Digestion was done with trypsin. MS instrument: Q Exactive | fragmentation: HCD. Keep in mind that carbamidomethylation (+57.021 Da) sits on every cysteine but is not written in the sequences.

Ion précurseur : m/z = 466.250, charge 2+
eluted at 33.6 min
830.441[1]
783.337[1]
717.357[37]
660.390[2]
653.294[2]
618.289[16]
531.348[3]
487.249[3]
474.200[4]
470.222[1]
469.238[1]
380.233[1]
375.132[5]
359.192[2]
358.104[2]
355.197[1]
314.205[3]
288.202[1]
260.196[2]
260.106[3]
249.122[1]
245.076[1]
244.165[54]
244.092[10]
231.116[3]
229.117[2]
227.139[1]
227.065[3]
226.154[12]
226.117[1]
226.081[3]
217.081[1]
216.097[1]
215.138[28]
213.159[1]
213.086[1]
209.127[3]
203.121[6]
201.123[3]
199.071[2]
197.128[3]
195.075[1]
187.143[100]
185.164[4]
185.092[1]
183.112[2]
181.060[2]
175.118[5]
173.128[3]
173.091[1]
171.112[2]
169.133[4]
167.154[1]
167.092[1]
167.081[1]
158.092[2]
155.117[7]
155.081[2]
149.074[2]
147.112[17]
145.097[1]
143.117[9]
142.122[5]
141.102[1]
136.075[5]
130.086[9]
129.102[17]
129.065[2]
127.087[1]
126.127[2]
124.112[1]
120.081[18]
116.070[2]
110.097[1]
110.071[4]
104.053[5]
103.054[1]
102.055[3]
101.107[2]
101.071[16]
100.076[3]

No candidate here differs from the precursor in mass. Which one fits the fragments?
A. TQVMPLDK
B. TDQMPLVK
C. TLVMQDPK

C, i.e. TLVMQDPK. Matches (b and y ions) = 2 for A, 3 for B and 9 for C.

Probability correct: 99%
Interpreted peaks: [(187.143, "a2"), (244.165, "y2"), (717.357, "y6"), (215.138, "b2"), (129.102, "y1-H2O"), (147.112, "y1"), (101.071, "Imm-Q"), (618.289, "y5"), (226.154, "y2-H2O"), (244.092, "int. QD"), (130.086, "y1-NH3"), (203.121, "int. VM-CO"), (375.132, "int. MQD"), (104.053, "Imm-M"), (185.164, "int. LV-CO"), (474.200, "int. VMQD"), (487.249, "y4"), (197.128, "b2-H2O"), (260.106, "int. MQ"), (314.205, "b3"), (231.116, "int. VM"), (359.192, "y3"), (101.107, "Imm-K"), (469.238, "y4-H2O"), (470.222, "y4-NH3"), (227.139, "y2-NH3"), (216.097, "int. QD-CO"), (213.086, "int. DP"), (213.159, "int. LV"), (185.092, "int. DP-CO"), (830.441, "y7")]